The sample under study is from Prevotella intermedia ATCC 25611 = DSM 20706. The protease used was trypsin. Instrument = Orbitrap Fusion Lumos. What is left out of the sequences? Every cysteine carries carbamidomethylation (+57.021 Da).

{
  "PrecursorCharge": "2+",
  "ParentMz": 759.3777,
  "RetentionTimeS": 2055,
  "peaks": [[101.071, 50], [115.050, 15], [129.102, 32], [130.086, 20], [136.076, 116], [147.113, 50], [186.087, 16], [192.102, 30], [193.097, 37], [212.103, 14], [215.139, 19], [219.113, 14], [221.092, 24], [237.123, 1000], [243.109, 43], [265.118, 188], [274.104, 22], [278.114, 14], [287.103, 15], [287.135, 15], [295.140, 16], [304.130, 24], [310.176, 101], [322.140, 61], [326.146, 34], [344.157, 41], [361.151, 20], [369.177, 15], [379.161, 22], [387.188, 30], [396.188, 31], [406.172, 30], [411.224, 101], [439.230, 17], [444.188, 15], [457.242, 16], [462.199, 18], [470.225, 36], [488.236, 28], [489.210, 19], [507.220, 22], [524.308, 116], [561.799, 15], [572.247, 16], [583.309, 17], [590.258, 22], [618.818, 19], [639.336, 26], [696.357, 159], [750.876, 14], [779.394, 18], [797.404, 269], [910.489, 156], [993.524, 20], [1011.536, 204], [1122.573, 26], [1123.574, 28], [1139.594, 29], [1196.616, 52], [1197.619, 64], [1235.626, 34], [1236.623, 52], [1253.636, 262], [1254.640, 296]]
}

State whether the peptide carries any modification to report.
Modifications to report: none.

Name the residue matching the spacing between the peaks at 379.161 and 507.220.
The separation is 128.059, consistent with glutamine (Q) at residue mass 128.059.

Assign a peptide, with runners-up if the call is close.
TYGGQTLTGDLTYK 99%

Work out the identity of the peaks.
immonium Q at 101.071, internal GG at 115.050, y1-H2O at 129.102, y1-NH3 at 130.086, immonium Y at 136.076, y1 at 147.113, internal GQ at 186.087, internal YG-CO at 193.097, internal TL at 215.139, internal YG at 221.092, a2 at 237.123, internal GGQ at 243.109, b2 at 265.118, internal TGD at 274.104, internal YGG at 278.114, internal GQT at 287.135, b3-H2O at 304.130, y2 at 310.176, b3 at 322.140, internal GGQT at 344.157, b4-H2O at 361.151, b4 at 379.161, internal LTGD at 387.188, internal YGGQ at 406.172, y3 at 411.224, b5-H2O at 489.210, b5 at 507.220, y4 at 524.308, b6-H2O at 590.258, y5 at 639.336, y6 at 696.357, y7-H2O at 779.394, y7 at 797.404, y8 at 910.489, y9-H2O at 993.524, y9 at 1011.536, y10-NH3 at 1122.573, y10-NH3 isotope at 1123.574, y10 at 1139.594, y11 at 1196.616, y11 isotope at 1197.619, y12-H2O at 1235.626, y12-H2O isotope at 1236.623, y12 at 1253.636, y12 isotope at 1254.640

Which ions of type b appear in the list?
b2, b3, b4 and b5.

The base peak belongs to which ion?
Identity of m/z 237.123: a2 - the first 2 residues (TY), charge 1+, minus CO.

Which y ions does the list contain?
y1, y2, y3, y4, y5, y6, y7, y8, y9, y10, y11 and y12.